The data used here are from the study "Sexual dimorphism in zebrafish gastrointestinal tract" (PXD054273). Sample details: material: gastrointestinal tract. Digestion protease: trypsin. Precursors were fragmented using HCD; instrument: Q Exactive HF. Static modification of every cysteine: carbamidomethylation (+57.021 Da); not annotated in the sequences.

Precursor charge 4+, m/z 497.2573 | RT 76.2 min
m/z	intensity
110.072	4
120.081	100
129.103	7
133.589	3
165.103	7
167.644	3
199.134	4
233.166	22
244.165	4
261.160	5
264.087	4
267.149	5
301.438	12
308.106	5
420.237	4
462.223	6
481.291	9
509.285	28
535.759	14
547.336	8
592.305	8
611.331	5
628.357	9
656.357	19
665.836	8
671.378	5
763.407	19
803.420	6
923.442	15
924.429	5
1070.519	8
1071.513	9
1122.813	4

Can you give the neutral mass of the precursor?
Subtract 1.00728 from the m/z and multiply the result by 4: 1985.000 Da.

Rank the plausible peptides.
RPPSAFFIFCSEFRPK
Posterior probability: 0.99

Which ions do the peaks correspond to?
imm F at 120.08; y1-H2O+ at 129.10; internal-FI-CO at 233.17; y2+ at 244.17; internal-FI at 261.16; internal-FC at 308.11; b4-H2O+ at 420.24; y7++ at 462.22; a5+ at 481.29; b5+ at 509.29; y8++ at 535.76; y4+ at 547.34; y9++ at 592.31; a6+ at 628.36; b6+ at 656.36; y10++ at 665.84; y6+ at 763.41; b7+ at 803.42; y7+ at 923.44; y8+ at 1070.52; y8+ isotope at 1071.51

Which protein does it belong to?
High mobility group box 1a (hmgb1a, Q6NX86), residues 96 to 111.